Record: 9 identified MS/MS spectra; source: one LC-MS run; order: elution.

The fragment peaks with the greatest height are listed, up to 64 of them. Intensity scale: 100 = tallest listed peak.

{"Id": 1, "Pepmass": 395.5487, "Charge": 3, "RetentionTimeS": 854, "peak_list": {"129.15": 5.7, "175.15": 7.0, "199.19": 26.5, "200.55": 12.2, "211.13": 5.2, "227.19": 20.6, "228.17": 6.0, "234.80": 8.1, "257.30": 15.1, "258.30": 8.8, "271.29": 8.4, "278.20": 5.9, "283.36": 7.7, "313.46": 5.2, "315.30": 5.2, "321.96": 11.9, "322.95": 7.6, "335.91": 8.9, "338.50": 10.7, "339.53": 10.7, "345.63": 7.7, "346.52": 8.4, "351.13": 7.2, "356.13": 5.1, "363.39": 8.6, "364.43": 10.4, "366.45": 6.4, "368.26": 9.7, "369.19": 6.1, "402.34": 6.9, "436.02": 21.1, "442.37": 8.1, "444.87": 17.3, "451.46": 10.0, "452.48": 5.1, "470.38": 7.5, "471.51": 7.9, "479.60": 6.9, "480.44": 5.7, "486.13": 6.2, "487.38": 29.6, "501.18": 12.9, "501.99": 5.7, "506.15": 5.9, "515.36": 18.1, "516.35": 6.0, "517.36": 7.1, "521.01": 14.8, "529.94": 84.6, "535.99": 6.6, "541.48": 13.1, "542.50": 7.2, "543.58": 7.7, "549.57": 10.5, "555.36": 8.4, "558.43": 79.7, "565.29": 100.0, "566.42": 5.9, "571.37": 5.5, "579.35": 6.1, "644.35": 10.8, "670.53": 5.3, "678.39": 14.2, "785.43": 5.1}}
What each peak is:
m/z 175.15: y1 +R
m/z 515.36: y4 +DPQ
m/z 644.35: y5 +E
m/z 543.58: y9++
m/z 442.37: b4
m/z 541.48: b5 +V
m/z 271.29: b5++
m/z 670.53: b6 +E
m/z 335.91: b6++
m/z 785.43: b7 +D
m/z 315.30: a3
m/z 516.35: y4 M+1
ID: VKDVVEDPQR (prob. 99%)

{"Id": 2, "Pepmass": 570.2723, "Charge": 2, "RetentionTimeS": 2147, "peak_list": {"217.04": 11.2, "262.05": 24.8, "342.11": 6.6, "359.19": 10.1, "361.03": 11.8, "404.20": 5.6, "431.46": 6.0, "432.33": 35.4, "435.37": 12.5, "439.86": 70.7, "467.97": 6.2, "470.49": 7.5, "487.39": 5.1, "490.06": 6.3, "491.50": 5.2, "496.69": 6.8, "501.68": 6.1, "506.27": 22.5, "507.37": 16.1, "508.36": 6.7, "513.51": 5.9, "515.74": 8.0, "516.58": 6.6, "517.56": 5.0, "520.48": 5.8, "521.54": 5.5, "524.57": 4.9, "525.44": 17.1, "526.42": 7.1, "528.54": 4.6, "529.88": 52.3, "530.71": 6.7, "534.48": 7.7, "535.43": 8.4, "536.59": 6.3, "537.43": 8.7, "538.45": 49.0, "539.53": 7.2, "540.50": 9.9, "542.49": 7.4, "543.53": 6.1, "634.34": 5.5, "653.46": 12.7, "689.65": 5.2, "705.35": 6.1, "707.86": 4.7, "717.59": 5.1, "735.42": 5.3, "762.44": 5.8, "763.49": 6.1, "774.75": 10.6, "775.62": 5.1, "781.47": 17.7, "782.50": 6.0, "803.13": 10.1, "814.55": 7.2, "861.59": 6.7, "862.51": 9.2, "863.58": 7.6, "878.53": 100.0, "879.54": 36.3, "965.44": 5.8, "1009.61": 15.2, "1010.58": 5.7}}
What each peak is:
m/z 435.37: y3 +FIR
m/z 506.27: y4 +A
m/z 653.46: y5 +M(ox)
m/z 781.47: y6 +Q
m/z 878.53: y7 +P
m/z 439.86: y7++
m/z 262.05: b2 +M(ox)N
m/z 359.19: b3 +P
m/z 487.39: b4 +Q
m/z 634.34: b5 +M(ox)
m/z 705.35: b6 +A
m/z 965.44: b8 +FI
m/z 763.49: y6-H2O
m/z 861.59: y7-NH3
m/z 342.11: b3-NH3
m/z 782.50: y6 M+1
m/z 879.54: y7 M+1
ID: M(ox)NPQM(ox)AFIR (prob. 99%)

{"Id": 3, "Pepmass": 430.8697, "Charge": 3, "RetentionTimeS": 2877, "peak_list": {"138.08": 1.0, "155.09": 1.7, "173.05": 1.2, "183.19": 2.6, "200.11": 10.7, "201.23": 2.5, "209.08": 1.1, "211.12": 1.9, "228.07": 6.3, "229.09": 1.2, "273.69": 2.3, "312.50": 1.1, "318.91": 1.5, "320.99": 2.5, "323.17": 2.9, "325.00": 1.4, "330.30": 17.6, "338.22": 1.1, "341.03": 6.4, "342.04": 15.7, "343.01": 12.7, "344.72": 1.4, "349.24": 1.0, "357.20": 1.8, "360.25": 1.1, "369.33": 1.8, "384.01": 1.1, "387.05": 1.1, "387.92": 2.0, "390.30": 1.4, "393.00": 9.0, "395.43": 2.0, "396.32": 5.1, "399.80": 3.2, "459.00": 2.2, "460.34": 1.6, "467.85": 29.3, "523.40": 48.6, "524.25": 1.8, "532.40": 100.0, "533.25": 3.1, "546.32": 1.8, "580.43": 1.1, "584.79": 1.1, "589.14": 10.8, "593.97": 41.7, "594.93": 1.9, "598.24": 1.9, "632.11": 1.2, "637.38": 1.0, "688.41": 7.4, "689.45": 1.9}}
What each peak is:
m/z 273.69: y4++
m/z 330.30: y5++ +L
m/z 467.85: y7++ +C(cam)D
m/z 532.40: y8++ +E
m/z 589.14: y9++ +L
m/z 393.00: y9+++
m/z 228.07: b2 +NL
m/z 523.40: y8-H2O++
m/z 200.11: a2
ID: NLEC(cam)DLHAYR (prob. 99%)

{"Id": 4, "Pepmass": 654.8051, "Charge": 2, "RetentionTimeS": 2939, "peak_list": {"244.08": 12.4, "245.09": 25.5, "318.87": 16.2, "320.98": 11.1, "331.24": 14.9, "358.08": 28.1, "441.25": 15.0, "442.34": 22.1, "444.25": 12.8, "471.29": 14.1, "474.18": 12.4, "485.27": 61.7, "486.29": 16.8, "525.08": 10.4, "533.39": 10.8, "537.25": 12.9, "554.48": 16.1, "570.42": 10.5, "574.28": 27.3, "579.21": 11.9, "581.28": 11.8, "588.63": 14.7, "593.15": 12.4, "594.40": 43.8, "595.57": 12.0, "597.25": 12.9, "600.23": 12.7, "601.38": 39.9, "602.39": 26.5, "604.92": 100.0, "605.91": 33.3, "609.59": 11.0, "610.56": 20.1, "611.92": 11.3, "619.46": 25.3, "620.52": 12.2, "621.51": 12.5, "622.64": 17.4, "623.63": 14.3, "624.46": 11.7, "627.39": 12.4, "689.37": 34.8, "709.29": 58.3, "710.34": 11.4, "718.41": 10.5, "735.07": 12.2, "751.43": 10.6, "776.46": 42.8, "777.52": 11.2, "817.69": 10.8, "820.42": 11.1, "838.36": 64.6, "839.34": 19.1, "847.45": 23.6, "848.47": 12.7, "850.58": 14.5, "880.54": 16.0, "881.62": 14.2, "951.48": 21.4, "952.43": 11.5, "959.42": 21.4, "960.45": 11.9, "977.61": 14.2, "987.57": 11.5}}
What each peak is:
m/z 581.28: y5
m/z 709.29: y7 +AG
m/z 838.36: y8 +E
m/z 951.48: y9 +L
m/z 597.25: y11++ +EL
m/z 245.09: b2 +DE
m/z 358.08: b3 +L
m/z 471.29: b4 +L
m/z 600.23: b5 +E
m/z 839.34: y8 M+1
m/z 952.43: y9 M+1
ID: DELLEAGM(ox)ADTK (prob. 99%)

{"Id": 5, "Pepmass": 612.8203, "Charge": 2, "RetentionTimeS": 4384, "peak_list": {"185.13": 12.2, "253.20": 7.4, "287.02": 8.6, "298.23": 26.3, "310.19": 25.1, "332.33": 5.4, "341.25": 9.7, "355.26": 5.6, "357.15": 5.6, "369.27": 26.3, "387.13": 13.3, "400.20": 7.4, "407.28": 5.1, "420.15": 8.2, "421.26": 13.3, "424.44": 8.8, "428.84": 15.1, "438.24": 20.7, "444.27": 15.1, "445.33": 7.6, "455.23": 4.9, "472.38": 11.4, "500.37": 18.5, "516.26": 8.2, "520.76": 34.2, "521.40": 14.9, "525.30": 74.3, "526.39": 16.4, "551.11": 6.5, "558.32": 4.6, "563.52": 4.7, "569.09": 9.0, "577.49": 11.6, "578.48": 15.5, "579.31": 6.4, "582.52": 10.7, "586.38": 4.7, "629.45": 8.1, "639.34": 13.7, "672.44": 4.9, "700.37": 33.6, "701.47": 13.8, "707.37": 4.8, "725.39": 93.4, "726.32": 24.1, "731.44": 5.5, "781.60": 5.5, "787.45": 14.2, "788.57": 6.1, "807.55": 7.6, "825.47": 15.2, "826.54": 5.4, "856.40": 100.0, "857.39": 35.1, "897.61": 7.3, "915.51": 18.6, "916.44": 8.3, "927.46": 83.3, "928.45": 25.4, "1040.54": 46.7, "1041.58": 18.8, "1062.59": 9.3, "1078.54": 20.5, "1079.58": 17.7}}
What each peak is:
m/z 310.19: y2 +YK
m/z 438.24: y3 +Q
m/z 525.30: y4 +S
m/z 725.39: y6 +EA
m/z 856.40: y7 +M
m/z 428.84: y7++
m/z 927.46: y8 +A
m/z 1040.54: y9 +L
m/z 520.76: y9++
m/z 577.49: y10++ +L
m/z 185.13: b2 +AL
m/z 298.23: b3 +L
m/z 369.27: b4 +A
m/z 500.37: b5 +M
m/z 629.45: b6 +E
m/z 700.37: b7 +A
m/z 787.45: b8 +S
m/z 915.51: b9 +Q
m/z 1078.54: b10 +Y
m/z 421.26: y3-NH3
m/z 707.37: y6-H2O
m/z 455.23: y8-H2O++
m/z 897.61: b9-H2O
m/z 341.25: a4
m/z 672.44: a7
m/z 526.39: y4 M+1
m/z 701.47: b7 M+1
m/z 726.32: y6 M+1
m/z 788.57: b8 M+1
m/z 857.39: y7 M+1
m/z 916.44: b9 M+1
m/z 928.45: y8 M+1
m/z 1041.58: y9 M+1
m/z 1079.58: b10 M+1
ID: ALLAMEASQYK (prob. 99%)

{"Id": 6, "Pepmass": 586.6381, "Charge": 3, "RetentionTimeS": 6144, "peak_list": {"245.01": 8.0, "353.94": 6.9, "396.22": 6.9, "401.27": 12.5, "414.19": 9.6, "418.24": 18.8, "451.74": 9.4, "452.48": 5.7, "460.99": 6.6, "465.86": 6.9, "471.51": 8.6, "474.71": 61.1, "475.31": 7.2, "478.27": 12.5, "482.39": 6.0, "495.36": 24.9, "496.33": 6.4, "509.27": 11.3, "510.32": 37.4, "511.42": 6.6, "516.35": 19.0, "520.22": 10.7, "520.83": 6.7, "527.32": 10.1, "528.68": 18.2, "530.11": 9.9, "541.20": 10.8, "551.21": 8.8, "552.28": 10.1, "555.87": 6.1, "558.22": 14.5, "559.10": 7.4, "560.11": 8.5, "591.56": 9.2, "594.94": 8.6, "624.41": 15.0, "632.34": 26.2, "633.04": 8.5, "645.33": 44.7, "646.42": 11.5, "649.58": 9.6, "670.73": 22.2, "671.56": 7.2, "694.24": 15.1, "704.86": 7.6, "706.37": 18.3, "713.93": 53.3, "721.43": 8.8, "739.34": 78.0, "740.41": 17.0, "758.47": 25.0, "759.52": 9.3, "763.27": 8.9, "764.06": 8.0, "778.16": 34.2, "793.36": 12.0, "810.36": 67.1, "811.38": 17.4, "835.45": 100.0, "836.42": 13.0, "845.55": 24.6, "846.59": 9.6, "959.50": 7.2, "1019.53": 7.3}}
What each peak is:
m/z 520.22: b4
m/z 353.94: b6++ +DA
m/z 835.45: b7 +E
m/z 418.24: b7++
m/z 475.31: b8++ +N
m/z 633.04: b11++ +APF
m/z 721.43: y6-NH3
m/z 396.22: y7-H2O++
m/z 706.37: b6 or b12++
m/z 836.42: b7 M+1
ID: FIKMDAENAPFFVTK (prob. 90%)

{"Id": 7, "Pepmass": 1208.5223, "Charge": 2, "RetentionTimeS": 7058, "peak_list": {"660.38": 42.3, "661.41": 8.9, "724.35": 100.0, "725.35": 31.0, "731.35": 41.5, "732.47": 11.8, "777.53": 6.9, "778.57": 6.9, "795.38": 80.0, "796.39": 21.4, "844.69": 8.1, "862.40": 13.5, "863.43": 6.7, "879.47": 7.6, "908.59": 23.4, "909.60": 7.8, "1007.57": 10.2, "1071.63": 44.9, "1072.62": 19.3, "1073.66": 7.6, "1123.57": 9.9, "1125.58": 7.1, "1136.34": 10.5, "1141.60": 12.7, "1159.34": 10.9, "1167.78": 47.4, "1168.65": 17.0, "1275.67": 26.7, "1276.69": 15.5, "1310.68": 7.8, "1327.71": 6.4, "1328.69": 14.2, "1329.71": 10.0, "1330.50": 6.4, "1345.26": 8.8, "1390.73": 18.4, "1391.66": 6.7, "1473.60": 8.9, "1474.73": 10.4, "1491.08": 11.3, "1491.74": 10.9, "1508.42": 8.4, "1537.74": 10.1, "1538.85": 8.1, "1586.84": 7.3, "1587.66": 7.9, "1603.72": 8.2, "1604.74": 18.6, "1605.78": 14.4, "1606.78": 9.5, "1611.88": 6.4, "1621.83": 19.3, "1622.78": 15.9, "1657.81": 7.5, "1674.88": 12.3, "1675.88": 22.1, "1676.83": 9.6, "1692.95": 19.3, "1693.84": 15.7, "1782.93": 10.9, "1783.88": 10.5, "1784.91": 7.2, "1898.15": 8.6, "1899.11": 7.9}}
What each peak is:
m/z 724.35: y6
m/z 795.38: y7 +A
m/z 908.59: y8 +I
m/z 1071.63: y9 +Y
m/z 1275.67: y11 +GF
m/z 1390.73: y12 +D
m/z 1537.74: y13 +M(ox)
m/z 1782.93: y15 +NM
m/z 879.47: b7
m/z 1141.60: b9 +M(ox)D
m/z 1621.83: b13
m/z 1692.95: b14 +A
m/z 777.53: y7-H2O
m/z 731.35: b6-NH3
m/z 862.40: b7-NH3
m/z 1123.57: b9-H2O
m/z 1327.71: b11-H2O
m/z 1328.69: b11-NH3
m/z 1491.74: b12-NH3
m/z 1603.72: b13-H2O
m/z 1604.74: b13-NH3
m/z 1674.88: b14-H2O
m/z 1675.88: b14-NH3
m/z 725.35: y6 M+1
m/z 732.47: b6-NH3 M+1
m/z 796.39: y7 M+1
m/z 863.43: b7-NH3 M+1
m/z 909.60: y8 M+1
m/z 1072.62: y9 M+1
m/z 1276.69: y11 M+1
m/z 1329.71: b11-NH3 M+1
m/z 1391.66: y12 M+1
m/z 1538.85: y13 M+1
m/z 1605.78: b13-NH3 M+1
m/z 1622.78: b13 M+1
m/z 1676.83: b14-NH3 M+1
m/z 1693.84: b14 M+1
m/z 1783.88: y15 M+1
ID: QYNLDNMM(ox)DGFYIAPAFM(ox)DK (prob. 90%)

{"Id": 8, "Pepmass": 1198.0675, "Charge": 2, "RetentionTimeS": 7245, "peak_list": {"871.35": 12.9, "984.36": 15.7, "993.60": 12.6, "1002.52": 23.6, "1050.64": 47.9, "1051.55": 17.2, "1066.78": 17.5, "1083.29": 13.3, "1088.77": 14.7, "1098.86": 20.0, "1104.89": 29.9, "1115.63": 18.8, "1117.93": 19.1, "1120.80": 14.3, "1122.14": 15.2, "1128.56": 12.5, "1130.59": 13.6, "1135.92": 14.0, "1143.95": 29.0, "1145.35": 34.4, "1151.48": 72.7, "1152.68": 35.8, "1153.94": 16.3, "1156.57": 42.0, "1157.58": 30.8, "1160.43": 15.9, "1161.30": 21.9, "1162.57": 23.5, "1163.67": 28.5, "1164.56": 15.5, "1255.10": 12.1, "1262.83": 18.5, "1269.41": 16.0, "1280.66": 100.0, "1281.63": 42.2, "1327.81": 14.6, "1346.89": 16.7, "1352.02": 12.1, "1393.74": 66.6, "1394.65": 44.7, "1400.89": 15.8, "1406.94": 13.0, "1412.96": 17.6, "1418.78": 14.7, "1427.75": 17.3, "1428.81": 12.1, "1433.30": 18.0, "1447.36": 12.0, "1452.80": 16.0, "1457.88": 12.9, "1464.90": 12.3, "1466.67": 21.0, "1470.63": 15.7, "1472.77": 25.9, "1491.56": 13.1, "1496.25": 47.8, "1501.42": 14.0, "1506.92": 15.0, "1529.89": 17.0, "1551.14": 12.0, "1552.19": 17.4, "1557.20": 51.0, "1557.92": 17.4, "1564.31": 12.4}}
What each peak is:
m/z 993.60: y8
m/z 1050.64: y9 +G
m/z 1151.48: y10 +T
m/z 1280.66: y11 +E
m/z 1393.74: y12 +I
m/z 1506.92: y13 +L
m/z 1162.57: y20++
m/z 1002.52: b9
m/z 1115.63: b10 +I
m/z 871.35: b8-H2O
m/z 1051.55: y9 M+1
m/z 1152.68: y10 M+1
m/z 1281.63: y11 M+1
m/z 1394.65: y12 M+1
ID: ADEDTIDELIETGNSEQIFQK (prob. 90%)

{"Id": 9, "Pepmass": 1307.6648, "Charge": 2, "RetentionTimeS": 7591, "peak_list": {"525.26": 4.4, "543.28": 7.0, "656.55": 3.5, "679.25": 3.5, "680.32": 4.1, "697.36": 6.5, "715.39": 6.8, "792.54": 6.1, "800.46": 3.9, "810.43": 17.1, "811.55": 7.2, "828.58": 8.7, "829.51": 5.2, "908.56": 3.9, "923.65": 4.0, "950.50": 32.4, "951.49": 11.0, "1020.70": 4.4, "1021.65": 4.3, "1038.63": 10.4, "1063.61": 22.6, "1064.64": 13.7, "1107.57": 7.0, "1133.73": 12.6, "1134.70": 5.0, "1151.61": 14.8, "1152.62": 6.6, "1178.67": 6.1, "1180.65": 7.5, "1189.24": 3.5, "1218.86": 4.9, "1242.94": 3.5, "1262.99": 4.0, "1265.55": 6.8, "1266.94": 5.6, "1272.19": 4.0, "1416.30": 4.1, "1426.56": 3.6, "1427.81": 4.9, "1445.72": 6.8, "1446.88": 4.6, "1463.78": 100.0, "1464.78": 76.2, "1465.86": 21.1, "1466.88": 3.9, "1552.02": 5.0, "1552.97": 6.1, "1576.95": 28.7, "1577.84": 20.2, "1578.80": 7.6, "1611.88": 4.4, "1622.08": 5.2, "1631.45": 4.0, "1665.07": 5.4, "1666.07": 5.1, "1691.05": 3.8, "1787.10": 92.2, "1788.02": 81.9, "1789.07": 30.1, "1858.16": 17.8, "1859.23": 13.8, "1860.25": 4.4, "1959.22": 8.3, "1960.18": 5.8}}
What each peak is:
m/z 950.50: y7
m/z 1063.61: y8 +L
m/z 1178.67: y9 +D
m/z 1265.55: y10 +S
m/z 1463.78: y12 +PT
m/z 1576.95: y13 +L
m/z 1787.10: y15 +PI
m/z 1858.16: y16 +A
m/z 1959.22: y17 +T
m/z 656.55: b6
m/z 828.58: b8 +TA
m/z 1038.63: b10 +PI
m/z 1151.61: b11 +L
m/z 1552.02: b15
m/z 1665.07: b16 +L
m/z 1445.72: y12-H2O
m/z 810.43: b8-H2O
m/z 908.56: b9-NH3
m/z 1020.70: b10-H2O
m/z 1133.73: b11-H2O
m/z 800.46: a8
m/z 829.51: b8 M+1
m/z 951.49: y7 M+1
m/z 1064.64: y8 M+1
m/z 1152.62: b11 M+1
m/z 1464.78: y12 M+1
m/z 1577.84: y13 M+1
m/z 1666.07: b16 M+1
m/z 1788.02: y15 M+1
m/z 1859.23: y16 M+1
m/z 1960.18: y17 M+1
ID: LPTDTQTAPILPTSDLPTEFDWR (prob. 90%)

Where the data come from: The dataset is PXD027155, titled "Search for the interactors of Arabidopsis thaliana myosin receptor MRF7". Sample source (organism): Arabidopsis thaliana. Sample details: strain: Col-0; material: whole seedlings; genotype: overexpression of GFP-MRF7; treatment: GFP-Trap pull-down; time: 2 weeks; medium: half-strength MS agar; extract: GFP-Trap co-immunoprecipitate, in-gel trypsin digest. Digested with trypsin. Mass spectrometer: LTQ Orbitrap Velos. Fragmentation method: CID. Fragment m/z values are accurate only to about 0.5.